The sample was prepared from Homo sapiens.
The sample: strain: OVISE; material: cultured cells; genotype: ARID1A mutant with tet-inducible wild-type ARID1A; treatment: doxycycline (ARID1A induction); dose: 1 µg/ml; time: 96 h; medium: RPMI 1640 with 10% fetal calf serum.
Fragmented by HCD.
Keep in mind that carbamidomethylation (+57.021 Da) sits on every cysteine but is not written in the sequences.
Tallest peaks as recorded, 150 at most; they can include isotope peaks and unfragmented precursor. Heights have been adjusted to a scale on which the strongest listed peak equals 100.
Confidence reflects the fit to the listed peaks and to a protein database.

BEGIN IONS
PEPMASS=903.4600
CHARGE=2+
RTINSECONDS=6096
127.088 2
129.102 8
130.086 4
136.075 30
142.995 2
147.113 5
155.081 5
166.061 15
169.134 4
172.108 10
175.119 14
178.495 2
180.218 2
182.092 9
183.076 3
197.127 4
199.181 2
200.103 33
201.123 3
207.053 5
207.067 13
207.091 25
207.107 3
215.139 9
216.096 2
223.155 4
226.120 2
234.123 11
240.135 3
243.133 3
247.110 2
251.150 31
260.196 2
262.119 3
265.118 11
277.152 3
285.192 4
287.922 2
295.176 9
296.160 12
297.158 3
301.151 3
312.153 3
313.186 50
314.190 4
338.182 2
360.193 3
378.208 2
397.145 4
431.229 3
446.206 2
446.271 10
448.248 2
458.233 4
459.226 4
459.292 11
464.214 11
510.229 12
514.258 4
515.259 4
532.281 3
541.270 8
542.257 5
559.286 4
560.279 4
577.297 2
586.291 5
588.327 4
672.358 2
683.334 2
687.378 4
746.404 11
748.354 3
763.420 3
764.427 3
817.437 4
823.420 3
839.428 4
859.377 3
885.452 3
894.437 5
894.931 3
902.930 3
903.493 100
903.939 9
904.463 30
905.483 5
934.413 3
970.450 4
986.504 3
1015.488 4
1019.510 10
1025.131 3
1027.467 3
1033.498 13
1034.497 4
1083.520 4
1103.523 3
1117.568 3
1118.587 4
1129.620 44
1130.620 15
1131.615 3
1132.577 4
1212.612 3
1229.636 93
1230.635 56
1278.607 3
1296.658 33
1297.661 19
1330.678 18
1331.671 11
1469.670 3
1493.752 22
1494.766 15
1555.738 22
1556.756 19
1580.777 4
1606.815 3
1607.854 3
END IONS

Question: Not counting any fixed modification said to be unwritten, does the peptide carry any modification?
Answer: No, nothing to report.

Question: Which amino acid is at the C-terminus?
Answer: Lysine (K).

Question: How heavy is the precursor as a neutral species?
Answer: Taking the proton mass 1.00728 off the m/z and then multiplying by 2 gives 1804.905 Da.

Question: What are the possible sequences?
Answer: QAIYTPVESAGTEAQIK 0.99

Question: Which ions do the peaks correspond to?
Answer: y(1)-H2O at 129.102 | y(1)-NH3 at 130.086 | Imm-Y at 136.075 | y(1) at 147.113 | internal PV-CO at 169.134 | a(2) at 172.108 | b(2)-H2O at 182.092 | b(2)-NH3 at 183.076 | internal PV at 197.127 | b(2) at 200.103 | internal SAG at 216.096 | internal YT-H2O at 247.110 | y(2) at 260.196 | internal YT at 265.118 | internal IY at 277.152 | a(3) at 285.192 | b(3)-H2O at 295.176 | b(3)-NH3 at 296.160 | b(3) at 313.186 | b(3) 13C at 314.190 | b(4)-H2O at 458.233 | b(4)-NH3 at 459.226 | y(4) at 459.292 | b(5)-H2O at 559.286 | b(5)-NH3 at 560.279 | b(5) at 577.297 | y(5) at 588.327 | y(6)-NH3 at 672.358 | y(7) at 746.404 | y(8) at 817.437 | y(16) 2+ at 839.428 | y(10)-H2O at 1015.488 | y(10) at 1033.498 | y(10) 13C at 1034.497 | b(11) at 1117.568 | y(11) at 1132.577 | y(12)-NH3 at 1212.612 | y(12) at 1229.636 | y(12) 13C at 1230.635 | y(13) at 1330.678 | y(13) 13C at 1331.671 | y(14) at 1493.752 | y(14) 13C at 1494.766 | y(15) at 1606.815

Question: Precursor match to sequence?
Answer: Against the calculated m/z of 903.4676, the error is -8.4 ppm.

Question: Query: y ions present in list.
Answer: y1, y2, y4, y5, y7, y8, y10, y11, y12, y13, y14, y15 and y16.

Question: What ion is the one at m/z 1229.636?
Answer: m/z 1229.636 is identified as y(12), representing the last 12 residues (PVESAGTEAQIK), charge 1+.